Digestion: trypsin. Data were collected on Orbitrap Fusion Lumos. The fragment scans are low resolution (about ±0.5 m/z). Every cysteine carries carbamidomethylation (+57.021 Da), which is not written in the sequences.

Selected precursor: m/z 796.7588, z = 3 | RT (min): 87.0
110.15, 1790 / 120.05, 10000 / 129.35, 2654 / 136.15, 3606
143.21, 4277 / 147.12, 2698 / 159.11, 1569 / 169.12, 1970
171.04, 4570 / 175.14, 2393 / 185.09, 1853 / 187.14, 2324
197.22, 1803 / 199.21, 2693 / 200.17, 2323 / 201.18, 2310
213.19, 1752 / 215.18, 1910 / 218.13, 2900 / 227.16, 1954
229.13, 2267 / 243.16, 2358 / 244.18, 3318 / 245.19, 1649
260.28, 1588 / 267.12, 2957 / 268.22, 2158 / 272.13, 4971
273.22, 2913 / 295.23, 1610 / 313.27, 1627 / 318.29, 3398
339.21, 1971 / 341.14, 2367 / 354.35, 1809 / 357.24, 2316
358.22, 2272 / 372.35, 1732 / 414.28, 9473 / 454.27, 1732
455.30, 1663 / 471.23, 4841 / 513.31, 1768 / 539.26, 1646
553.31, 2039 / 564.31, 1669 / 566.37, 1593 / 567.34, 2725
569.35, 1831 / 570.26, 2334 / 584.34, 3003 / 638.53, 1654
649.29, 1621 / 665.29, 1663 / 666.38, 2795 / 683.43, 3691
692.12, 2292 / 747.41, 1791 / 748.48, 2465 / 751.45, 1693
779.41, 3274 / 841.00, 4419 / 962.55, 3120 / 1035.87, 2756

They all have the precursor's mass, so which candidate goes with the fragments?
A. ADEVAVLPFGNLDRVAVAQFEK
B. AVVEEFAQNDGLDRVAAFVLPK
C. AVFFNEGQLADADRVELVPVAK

C
A count of matched b and y ions gives 3 for A, 5 for B and 13 for C.

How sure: 99%
Assigned peaks: 120.05 is immonium F | 143.21 is a2 | 147.12 is y1 | 159.11 is y3++ | 171.04 is b2 | 218.13 is y2 | 318.29 is b3 | 414.28 is y4 | 513.31 is y5 | 692.12 is y13++ | 748.48 is y14++ | 841.00 is y16++ | 962.55 is y18++